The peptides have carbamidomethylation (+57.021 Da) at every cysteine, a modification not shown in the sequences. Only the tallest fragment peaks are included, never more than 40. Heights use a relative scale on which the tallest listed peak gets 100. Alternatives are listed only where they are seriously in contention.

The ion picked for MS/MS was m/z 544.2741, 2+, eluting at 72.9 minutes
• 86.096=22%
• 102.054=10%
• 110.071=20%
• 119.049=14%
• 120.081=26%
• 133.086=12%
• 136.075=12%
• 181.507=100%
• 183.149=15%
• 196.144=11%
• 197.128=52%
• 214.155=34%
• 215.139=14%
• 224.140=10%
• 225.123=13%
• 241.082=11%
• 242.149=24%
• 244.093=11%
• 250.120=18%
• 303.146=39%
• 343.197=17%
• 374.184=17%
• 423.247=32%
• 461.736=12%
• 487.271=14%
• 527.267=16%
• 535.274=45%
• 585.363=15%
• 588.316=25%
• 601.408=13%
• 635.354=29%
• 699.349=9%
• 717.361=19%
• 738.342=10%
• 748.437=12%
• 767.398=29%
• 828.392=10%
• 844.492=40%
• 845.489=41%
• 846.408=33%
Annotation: 86.096 = immonium L/I, 102.054 = immonium E, 110.071 = immonium H, 120.081 = immonium F, 197.128 = internal TL-H2O, 214.155 = a2+, 215.139 = internal TL, 224.140 = b2-H2O+, 225.123 = b2-NH3+, 242.149 = b2+, 303.146 = y2+, 343.197 = a3+, 374.184 = y3+, 461.736 = b8++, 487.271 = y4+, 535.274 = precursor-H2O++, 588.316 = y5+, 699.349 = y6-H2O+, 717.361 = y6+, 767.398 = b7-H2O+, 828.392 = y7-H2O+, 846.408 = y7+
Suggested sequence: QIEETLAHF [almost certain]
Formula: C49H74N12O16
Monoisotopic mass: 1086.5346 Da
Precursor mass error: -0.9 ppm
Protein's organism: Homo sapiens
Neutral mass: 1086.534 Da
Residues the ladder does not order: Q1-I2

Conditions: Organism(s): Homo sapiens. Recorded for this sample: strain: HEK293T; material: cells; genotype: overexpression of FLAG-tagged LARS; extract: anti-FLAG affinity purification, in-gel digest of LARS band. Digestion protease: trypsin. Instrument = Orbitrap Eclipse.